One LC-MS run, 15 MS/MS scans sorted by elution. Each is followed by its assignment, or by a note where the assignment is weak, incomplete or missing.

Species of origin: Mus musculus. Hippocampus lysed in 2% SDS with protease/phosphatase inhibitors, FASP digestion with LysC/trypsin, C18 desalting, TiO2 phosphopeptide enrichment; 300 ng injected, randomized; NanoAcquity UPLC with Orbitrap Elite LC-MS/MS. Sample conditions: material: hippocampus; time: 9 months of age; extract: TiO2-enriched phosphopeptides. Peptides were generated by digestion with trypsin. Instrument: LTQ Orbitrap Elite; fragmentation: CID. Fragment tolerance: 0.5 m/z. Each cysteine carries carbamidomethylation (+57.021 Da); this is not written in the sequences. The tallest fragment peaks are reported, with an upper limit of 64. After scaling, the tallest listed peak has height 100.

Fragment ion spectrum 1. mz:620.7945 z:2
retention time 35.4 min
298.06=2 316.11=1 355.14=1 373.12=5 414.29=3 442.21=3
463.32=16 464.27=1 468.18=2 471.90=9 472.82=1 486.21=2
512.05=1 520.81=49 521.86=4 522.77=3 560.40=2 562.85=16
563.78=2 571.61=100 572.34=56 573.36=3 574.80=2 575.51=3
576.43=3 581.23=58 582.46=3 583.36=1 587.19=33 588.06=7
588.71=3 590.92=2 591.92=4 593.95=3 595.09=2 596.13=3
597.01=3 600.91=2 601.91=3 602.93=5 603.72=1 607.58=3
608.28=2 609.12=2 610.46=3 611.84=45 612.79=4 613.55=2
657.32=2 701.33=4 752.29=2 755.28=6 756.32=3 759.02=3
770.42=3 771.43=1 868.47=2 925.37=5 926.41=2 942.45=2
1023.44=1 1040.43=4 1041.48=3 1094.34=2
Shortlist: {"VTDGISKS[Phospho]PEK": 0.98}
Mods: phosphorylation on S8; Backbone bonds with an ion: 4 of 10
Peak identities:
y_6 755.28
y_8 925.37
y_8^2+ 463.32
y_9 1040.43
y_9^2+ 520.81
b_5 486.21
b_7 701.33
y_4-H3PO4 442.21
y_6-H3PO4 657.32
y_8-H3PO4^2+ 414.29
y_9-H3PO4 942.45
y_9-H3PO4^2+ 471.90
prec-H3PO4^2+ 571.61
prec-H2O^2+ 611.84
y_6 isotope 756.32
y_8 isotope 926.41
y_9 isotope 1041.48

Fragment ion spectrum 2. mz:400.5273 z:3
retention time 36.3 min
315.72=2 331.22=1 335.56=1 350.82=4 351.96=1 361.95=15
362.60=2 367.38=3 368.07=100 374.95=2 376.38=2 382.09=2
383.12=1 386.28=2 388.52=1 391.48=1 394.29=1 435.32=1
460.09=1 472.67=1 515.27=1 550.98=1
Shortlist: {"VRTES[Phospho]SEALK": 0.40, "VRTESS[Phospho]EALK": 0.25, "VRT[Phospho]ESSEALK": 0.25}
The peaks do not settle the modification site.
Peak identities, taking the likeliest candidate:
prec-H3PO4^3+ 368.07

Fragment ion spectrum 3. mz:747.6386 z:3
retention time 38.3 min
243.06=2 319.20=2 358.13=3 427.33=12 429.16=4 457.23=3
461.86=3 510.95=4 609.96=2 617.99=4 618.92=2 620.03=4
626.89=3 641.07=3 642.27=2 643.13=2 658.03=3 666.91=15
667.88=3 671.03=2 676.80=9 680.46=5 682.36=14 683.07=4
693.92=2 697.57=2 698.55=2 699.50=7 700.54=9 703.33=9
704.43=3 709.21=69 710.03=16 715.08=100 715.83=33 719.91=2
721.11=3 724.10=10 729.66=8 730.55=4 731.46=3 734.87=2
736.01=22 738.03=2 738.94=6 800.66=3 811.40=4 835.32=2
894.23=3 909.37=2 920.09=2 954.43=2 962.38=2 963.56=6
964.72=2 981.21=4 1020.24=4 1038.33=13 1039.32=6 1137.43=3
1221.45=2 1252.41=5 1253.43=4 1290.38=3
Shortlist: {"DSLSTHTS[Phospho]PSQS[Phospho]PNSVHGSR": 0.35, "DSLS[Phospho]THTSPSQS[Phospho]PNSVHGSR": 0.30, "DSLST[Phospho]HTSPSQS[Phospho]PNSVHGSR": 0.15, "DSLSTHT[Phospho]SPSQS[Phospho]PNSVHGSR": 0.10}
The peaks do not settle the modification site.
Peak identities, taking the likeliest candidate:
y_3 319.20
y_8^2+ 427.33
y_12^2+ 666.91
y_16^2+ 920.09
y_17^2+ 963.56
y_19^3+ 709.21
b_8 909.37
b_11 1221.45
y_9-H3PO4^2+ 461.86
y_12-H3PO4^2+ 617.99
y_19-H3PO4^3+ 676.80
y_19-H2O^3+ 703.33
b_8-H3PO4 811.40
b_12-H3PO4 1290.38
prec-H3PO4^3+ 715.08

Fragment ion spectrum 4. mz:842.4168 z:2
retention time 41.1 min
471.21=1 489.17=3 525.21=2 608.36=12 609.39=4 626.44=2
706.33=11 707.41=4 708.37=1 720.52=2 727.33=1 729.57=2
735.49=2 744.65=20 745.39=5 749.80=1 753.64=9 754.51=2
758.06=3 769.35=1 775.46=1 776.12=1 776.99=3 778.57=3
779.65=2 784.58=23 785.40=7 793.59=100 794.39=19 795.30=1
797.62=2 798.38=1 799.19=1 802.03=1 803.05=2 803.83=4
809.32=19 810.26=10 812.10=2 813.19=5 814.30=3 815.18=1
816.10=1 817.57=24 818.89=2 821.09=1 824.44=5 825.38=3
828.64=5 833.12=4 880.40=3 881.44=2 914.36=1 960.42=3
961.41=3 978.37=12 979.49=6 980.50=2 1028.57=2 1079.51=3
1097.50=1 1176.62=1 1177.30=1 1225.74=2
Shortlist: {"VAVVRT[Phospho]PPKS[Phospho]PSASK": 0.90}
Mods: phosphorylation on T6 and phosphorylation on S10; Backbone bonds with an ion: 3 of 14
Peak identities:
y_5 489.17
y_7 784.58
y_9 978.37
b_6 706.33
y_9-H3PO4 880.40
y_9-H2O 960.42
b_6-H3PO4 608.36
prec-H3PO4^2+ 793.59
b_6 isotope 707.41
y_9 isotope 979.49

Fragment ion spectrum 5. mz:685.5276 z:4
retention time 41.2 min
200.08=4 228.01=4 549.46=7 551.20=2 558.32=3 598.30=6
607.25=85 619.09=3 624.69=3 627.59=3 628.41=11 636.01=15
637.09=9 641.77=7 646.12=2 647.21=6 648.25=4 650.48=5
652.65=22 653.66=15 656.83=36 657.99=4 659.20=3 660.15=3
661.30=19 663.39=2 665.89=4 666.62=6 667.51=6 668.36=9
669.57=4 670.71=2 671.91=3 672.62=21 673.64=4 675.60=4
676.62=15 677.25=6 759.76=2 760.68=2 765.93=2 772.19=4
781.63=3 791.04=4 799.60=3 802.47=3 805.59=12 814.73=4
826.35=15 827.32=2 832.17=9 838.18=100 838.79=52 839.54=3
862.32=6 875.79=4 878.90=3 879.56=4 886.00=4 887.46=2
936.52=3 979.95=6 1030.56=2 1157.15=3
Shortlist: {"NLAKPGVTSTS[Phospho]DS[Phospho]EDEDDQEGEKK": 0.40, "NLAKPGVTST[Phospho]SDS[Phospho]EDEDDQEGEKK": 0.15, "NLAKPGVTST[Phospho]S[Phospho]DSEDEDDQEGEKK": 0.10, "NLAKPGVTS[Phospho]TSDS[Phospho]EDEDDQEGEKK": 0.10}
The peaks do not settle the modification site.
Peak identities, taking the likeliest candidate:
y_13^2+ 802.47
y_14^2+ 886.00
y_15^2+ 936.52
y_16^2+ 979.95
y_17^2+ 1030.56
y_20^2+ 1157.15
y_22^3+ 838.18
b_2 228.01
y_22-H3PO4^3+ 805.59
b_7-NH3 663.39
a_2 200.08
b_15^2+ or y_22-H2O^3+ 832.17

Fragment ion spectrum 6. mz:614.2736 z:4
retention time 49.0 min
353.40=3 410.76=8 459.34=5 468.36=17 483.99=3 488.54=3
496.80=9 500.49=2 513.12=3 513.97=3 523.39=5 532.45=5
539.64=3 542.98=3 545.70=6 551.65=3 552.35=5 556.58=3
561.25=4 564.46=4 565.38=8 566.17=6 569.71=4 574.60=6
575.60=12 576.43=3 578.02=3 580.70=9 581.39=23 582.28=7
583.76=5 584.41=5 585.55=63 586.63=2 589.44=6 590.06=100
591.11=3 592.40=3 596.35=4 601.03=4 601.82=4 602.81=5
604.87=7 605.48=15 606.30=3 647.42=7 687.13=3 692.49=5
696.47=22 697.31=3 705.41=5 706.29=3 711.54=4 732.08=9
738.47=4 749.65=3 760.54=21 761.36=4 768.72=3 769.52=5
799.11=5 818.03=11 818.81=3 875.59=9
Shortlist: {"LQHTGPADDGATRS[Phospho]PSIDS[Phospho]IQK": 0.35, "LQHTGPADDGATRS[Phospho]PS[Phospho]IDSIQK": 0.30, "LQHTGPADDGAT[Phospho]RS[Phospho]PSIDSIQK": 0.10, "LQHTGPADDGATRSPS[Phospho]IDS[Phospho]IQK": 0.10}
The peaks do not settle the modification site.
Peak identities, taking the likeliest candidate:
y_11^2+ 696.47
y_12^2+ 732.08
y_13^2+ 760.54
y_14^2+ 818.03
y_15^2+ 875.59
b_7 705.41
b_9^2+ 468.36
b_10^2+ or b_14^3+ 496.80
prec-H3PO4^4+ 590.06

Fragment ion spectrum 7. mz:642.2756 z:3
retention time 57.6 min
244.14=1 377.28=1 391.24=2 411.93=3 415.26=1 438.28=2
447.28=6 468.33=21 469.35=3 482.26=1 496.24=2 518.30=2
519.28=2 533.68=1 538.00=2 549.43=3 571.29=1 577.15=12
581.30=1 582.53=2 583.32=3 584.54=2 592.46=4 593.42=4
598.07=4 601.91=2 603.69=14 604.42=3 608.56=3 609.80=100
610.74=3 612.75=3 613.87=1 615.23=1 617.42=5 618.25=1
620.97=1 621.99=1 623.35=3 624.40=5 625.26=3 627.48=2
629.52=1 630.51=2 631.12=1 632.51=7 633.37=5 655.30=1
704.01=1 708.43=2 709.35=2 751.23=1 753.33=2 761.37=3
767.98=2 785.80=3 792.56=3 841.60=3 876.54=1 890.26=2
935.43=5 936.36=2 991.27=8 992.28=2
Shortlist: {"S[Phospho]RSVDKS[Phospho]DEELQFPK": 0.75, "SRS[Phospho]VDKS[Phospho]DEELQFPK": 0.20}
The peaks do not settle the modification site.
Peak identities, taking the likeliest candidate:
y_5 632.51
y_6 761.37
b_12^2+ 767.98
y_9-H3PO4^2+ 538.00
y_10-H3PO4^2+ 601.91
b_7-H3PO4^2+ 411.93
prec-H3PO4^3+ 609.80

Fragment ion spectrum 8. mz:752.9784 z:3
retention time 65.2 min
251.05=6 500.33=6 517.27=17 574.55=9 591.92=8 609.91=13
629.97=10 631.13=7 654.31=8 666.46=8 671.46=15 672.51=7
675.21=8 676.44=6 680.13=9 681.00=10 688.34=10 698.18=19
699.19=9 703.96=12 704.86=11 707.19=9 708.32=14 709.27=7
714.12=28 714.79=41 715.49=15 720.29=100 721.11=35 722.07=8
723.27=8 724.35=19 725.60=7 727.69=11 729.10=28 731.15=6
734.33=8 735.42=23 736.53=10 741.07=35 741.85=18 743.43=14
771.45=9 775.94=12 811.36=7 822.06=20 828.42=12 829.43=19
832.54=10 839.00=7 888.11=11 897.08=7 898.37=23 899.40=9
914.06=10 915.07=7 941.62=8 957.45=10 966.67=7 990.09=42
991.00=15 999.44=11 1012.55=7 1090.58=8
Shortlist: {"DYGEELRS[Phospho]PMTSLT[Phospho]PGESK": 0.90, "DYGEELRS[Phospho]PMTS[Phospho]LTPGESK": 0.10}
The peaks do not settle the modification site.
Mods: phosphorylation on S8 and phosphorylation on T14; Backbone bonds with an ion: 9 of 18; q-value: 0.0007
Peak identities, taking the likeliest candidate:
y_5 517.27
y_6 698.18
y_7 811.36
y_8 898.37
y_9 999.44
y_13^2+ 775.94
y_14^2+ 832.54
y_15^2+ 897.08
y_17^2+ 990.09
b_6 707.19
b_10^2+ 629.97
b_11-H2O^2+ 671.46
b_12-H3PO4^2+ 675.21
b_13-H3PO4^2+ 731.15
b_13-H2O^2+ 771.45
b_14-H3PO4^2+ 822.06
a_2 251.05
b_11^2+ or y_6-H2O 680.13
y_18^3+ or b_12-H2O^2+ 714.79
prec-H3PO4^3+ 720.29
y_6 isotope 699.19
y_8 isotope 899.40

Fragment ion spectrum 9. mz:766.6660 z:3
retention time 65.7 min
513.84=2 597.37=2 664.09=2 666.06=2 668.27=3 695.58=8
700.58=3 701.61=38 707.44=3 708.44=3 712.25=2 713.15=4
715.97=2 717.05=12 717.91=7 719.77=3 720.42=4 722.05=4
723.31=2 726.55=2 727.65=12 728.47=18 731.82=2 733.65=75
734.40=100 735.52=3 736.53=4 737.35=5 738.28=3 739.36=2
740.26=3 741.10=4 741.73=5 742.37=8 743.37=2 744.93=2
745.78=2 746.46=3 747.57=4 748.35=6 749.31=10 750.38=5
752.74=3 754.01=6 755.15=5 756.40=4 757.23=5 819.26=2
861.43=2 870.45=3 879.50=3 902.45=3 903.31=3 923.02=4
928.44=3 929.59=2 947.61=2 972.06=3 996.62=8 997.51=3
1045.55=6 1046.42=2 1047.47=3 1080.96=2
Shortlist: {"HAFSPVAS[Phospho]VESASGETLHS[Phospho]PK": 0.35, "HAFS[Phospho]PVASVESASGETLHS[Phospho]PK": 0.25, "HAFSPVASVES[Phospho]ASGETLHS[Phospho]PK": 0.10, "HAFSPVASVESAS[Phospho]GETLHS[Phospho]PK": 0.10}
The peaks do not settle the modification site.
Peak identities, taking the likeliest candidate:
b_14-H2O^2+ 695.58
prec-H3PO4^3+ 734.40

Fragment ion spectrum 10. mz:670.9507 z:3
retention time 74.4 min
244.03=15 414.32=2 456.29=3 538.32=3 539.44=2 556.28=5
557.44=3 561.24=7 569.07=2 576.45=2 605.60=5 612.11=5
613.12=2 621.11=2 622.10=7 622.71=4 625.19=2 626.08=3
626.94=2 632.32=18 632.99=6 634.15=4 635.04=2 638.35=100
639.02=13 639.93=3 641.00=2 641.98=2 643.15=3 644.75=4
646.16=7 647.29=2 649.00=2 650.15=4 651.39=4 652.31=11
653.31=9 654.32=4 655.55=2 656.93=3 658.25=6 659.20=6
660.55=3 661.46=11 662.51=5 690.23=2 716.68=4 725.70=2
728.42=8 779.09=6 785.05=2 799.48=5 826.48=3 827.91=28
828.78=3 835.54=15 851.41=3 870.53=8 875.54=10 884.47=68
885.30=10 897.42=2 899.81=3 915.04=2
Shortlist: {"IVETINS[Phospho]DS[Phospho]DSEFGIPK": 0.40, "IVETINSDS[Phospho]DS[Phospho]EFGIPK": 0.35, "IVETINS[Phospho]DSDS[Phospho]EFGIPK": 0.20}
The peaks do not settle the modification site.
Peak identities, taking the likeliest candidate:
y_2 244.03
y_4 414.32
y_5 561.24
b_5 556.28
b_11^2+ 661.46
b_14^2+ 827.91
b_15^2+ 884.47
b_6-H2O or b_11-H2O^2+ 652.31
y_14^2+ or b_15-H3PO4^2+ 835.54
b_15-H2O^2+ or y_8-NH3 875.54
prec-H3PO4^3+ 638.35

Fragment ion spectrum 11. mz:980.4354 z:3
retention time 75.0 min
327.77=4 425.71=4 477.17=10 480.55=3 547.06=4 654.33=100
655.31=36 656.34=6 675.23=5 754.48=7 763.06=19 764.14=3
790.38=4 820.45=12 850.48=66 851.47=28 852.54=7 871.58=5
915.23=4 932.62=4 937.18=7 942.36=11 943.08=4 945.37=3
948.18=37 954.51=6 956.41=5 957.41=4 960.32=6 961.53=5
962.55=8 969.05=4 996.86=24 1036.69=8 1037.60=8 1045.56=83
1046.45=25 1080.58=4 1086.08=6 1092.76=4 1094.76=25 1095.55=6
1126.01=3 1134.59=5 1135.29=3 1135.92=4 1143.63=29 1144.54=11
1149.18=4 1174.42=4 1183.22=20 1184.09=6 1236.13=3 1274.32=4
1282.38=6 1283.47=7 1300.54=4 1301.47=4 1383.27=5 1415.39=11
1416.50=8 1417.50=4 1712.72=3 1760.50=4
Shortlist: {"TYET[Phospho]PPPS[Phospho]PGLDPTFSNQPVPPDAVR": 0.70, "T[Phospho]YETPPPS[Phospho]PGLDPTFSNQPVPPDAVR": 0.15}
The peaks do not settle the modification site.
Peak identities, taking the likeliest candidate:
y_6 654.33
y_8 850.48
y_8^2+ 425.71
y_14^2+ 763.06
y_15^2+ 820.45
b_11 1300.54
b_12 1415.39
b_15 1760.50
b_18^2+ 1045.56
b_20^2+ 1143.63
b_25^2+ 1383.27
b_4-H3PO4 477.17
b_11-H2O 1282.38
b_17-H3PO4^2+ 932.62
b_18-H3PO4^2+ 996.86
b_20-H3PO4^2+ 1094.76
y_22^2+ or b_21-H2O^2+ 1183.22
prec-H3PO4^3+ 948.18
y_6 isotope 655.31
y_8 isotope 851.47
b_11 isotope 1301.47
b_12 isotope 1416.50

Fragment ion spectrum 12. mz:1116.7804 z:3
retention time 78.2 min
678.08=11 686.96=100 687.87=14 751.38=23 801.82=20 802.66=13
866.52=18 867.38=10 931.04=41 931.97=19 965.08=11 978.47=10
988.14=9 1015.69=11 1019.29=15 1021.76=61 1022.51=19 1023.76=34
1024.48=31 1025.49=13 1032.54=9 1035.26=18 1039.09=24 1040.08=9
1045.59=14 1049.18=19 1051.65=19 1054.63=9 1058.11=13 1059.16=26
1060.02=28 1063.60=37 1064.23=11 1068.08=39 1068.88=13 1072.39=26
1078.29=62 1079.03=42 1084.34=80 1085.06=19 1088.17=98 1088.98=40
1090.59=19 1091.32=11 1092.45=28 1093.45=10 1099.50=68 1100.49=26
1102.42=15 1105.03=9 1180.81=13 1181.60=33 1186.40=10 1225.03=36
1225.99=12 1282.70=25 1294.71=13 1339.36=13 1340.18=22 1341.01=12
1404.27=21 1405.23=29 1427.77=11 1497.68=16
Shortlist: {"TS[Phospho]SWEDDSWGAWEETEPREPEEEGNTSK": 0.35, "TSS[Phospho]WEDDSWGAWEETEPREPEEEGNTSK": 0.30, "T[Phospho]SSWEDDSWGAWEETEPREPEEEGNTSK": 0.20}
The peaks do not settle the modification site.
Peak identities, taking the likeliest candidate:
y_12^2+ 686.96
y_13^2+ 751.38
y_14^2+ 801.82
y_15^2+ 866.52
y_16^2+ 931.04
y_17^2+ 1023.76
y_19^2+ 1088.17
y_21^2+ 1225.03
y_24^2+ 1404.27
b_8 988.14
y_10-NH3 1102.42
prec-H3PO4^3+ 1084.34

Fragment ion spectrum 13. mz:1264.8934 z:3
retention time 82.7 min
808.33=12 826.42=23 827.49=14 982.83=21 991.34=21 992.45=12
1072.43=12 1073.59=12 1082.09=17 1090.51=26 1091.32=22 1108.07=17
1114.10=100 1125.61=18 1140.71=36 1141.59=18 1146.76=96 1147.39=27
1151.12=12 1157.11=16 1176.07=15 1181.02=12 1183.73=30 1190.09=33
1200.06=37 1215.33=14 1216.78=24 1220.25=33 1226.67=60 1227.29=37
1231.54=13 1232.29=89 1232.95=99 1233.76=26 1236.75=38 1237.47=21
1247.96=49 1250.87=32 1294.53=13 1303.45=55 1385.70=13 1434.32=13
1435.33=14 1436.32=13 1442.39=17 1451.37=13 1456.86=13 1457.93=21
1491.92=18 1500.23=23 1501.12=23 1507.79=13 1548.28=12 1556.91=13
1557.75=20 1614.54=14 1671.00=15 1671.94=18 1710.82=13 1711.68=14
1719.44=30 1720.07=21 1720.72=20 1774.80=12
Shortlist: {"LLEPLDLSGGDEDEGEAAGGPRGDNAS[Phospho]PS[Phospho]PSGTPLVR": 0.65, "LLEPLDLSGGDEDEGEAAGGPRGDNAS[Phospho]PSPSGT[Phospho]PLVR": 0.10}
The peaks do not settle the modification site.
Peak identities, taking the likeliest candidate:
y_8 826.42
y_10 1090.51
y_14 1557.75
y_19^2+ 991.34
y_24^2+ 1220.25
y_29^2+ 1456.86
y_30^2+ 1500.23
y_31^2+ 1556.91
y_33^2+ 1671.00
y_34^2+ 1719.44
y_34^3+ 1146.76
y_36^3+ 1227.29
b_24^2+ 1176.07
y_10-H2O 1072.43
y_10-NH3 1073.59
y_30-H3PO4^2+ 1451.37
y_31-H3PO4^2+ 1507.79
b_27-H3PO4^2+ 1303.45
b_29-H3PO4^2+ 1435.33
y_33^3+ or y_34-H3PO4^3+ 1114.10
y_15 or y_32^2+ 1614.54
prec-H3PO4^3+ 1232.29
y_8 isotope 827.49
y_10 isotope 1091.32

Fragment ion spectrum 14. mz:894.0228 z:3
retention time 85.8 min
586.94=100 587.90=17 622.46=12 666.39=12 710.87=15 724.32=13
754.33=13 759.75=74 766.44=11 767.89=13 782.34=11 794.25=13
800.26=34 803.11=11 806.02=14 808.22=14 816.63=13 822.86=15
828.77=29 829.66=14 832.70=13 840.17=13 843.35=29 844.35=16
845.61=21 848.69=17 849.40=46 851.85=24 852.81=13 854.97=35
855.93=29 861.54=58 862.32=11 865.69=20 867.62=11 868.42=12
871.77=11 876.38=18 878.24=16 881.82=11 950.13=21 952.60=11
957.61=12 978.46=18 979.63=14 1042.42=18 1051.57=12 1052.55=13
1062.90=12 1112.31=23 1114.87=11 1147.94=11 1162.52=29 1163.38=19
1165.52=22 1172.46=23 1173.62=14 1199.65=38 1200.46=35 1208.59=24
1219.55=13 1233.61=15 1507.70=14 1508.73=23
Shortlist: {"EKEPAEGNES[Phospho]S[Phospho]EAPSPVNAMNSFV": 0.90}
Mods: phosphorylation on S10 and phosphorylation on S11; Backbone bonds with an ion: 7 of 23; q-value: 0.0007
Peak identities:
y_7 782.34
y_9 978.46
y_11 1162.52
y_12 1233.61
b_13^2+ 759.75
b_14^2+ 808.22
b_17^2+ 950.13
b_19^2+ 1042.42
b_22^2+ 1208.59
b_13-H3PO4^2+ 710.87
b_15-H3PO4^2+ 803.11
b_22-H2O^2+ 1199.65
b_12^2+ or b_7-NH3 724.32
prec-H3PO4^3+ 861.54
y_9 isotope 979.63
y_11 isotope 1163.38

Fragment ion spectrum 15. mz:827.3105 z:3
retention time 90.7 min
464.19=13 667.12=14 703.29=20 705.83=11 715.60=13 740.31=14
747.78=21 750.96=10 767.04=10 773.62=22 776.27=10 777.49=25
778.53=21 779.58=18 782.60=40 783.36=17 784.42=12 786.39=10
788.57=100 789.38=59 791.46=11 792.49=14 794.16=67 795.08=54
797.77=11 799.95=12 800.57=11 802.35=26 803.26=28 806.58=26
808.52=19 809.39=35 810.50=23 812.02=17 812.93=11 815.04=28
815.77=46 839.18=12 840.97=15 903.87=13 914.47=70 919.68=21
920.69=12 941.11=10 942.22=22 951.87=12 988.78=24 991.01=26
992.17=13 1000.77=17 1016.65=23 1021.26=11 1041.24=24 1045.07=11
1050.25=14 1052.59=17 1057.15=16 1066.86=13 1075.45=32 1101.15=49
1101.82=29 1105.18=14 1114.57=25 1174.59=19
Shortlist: {"SFFTDGS[Phospho]LDS[Phospho]WGTSEDADAPSK": 0.15, "S[Phospho]FFTDGSLDS[Phospho]WGTSEDADAPSK": 0.10, "SFFTDGS[Phospho]LDSWGTS[Phospho]EDADAPSK": 0.10, "SFFTDGS[Phospho]LDSWGT[Phospho]SEDADAPSK": 0.10}
The peaks do not settle the modification site.
Peak identities, taking the likeliest candidate:
y_7 703.29
y_14^2+ 773.62
b_19^2+ 1075.45
b_14-H2O^2+ 815.77
b_9 or y_19^2+ 1050.25